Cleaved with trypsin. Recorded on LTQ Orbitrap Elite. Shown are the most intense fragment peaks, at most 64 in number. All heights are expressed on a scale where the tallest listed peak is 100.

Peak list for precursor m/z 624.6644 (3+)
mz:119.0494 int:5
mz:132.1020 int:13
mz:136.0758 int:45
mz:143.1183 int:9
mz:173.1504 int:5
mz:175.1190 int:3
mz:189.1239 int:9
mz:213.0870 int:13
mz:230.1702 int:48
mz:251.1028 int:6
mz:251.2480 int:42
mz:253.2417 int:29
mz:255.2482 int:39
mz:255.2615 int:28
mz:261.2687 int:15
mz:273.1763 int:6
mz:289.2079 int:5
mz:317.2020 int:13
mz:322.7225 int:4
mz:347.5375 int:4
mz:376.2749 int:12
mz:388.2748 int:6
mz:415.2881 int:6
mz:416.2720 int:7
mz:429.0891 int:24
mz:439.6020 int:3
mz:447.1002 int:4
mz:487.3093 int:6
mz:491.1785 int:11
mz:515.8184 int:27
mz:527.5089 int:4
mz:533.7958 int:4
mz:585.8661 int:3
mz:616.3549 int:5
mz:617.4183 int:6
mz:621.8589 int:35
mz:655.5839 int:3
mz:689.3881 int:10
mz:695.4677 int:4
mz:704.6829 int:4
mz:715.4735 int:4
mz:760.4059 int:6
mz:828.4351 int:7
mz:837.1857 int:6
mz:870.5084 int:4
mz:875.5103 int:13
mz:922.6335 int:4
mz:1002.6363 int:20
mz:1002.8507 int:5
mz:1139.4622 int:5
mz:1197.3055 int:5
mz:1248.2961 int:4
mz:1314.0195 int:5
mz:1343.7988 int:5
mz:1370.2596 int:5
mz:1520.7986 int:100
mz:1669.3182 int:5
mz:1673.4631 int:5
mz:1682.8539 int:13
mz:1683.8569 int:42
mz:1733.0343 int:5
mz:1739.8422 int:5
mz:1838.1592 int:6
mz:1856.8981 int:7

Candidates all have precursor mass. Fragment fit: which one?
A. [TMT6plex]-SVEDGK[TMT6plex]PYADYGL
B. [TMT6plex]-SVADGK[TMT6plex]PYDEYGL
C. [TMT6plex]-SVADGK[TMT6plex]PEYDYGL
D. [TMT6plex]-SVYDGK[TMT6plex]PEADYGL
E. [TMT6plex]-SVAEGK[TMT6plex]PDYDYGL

E

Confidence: 99%
Assignments: y1 (132.1020), immonium Y (136.0758), y2 (189.1239), tag ion (230.1702), a1 (289.2079), b1 (317.2020), a2 (388.2748), b2 (416.2720), b3 (487.3093), internal-PDYD (491.1785), b6^2 (515.8184), b4 (616.3549), b8^2 (621.8589), b10 (1520.7986), b11 (1683.8569)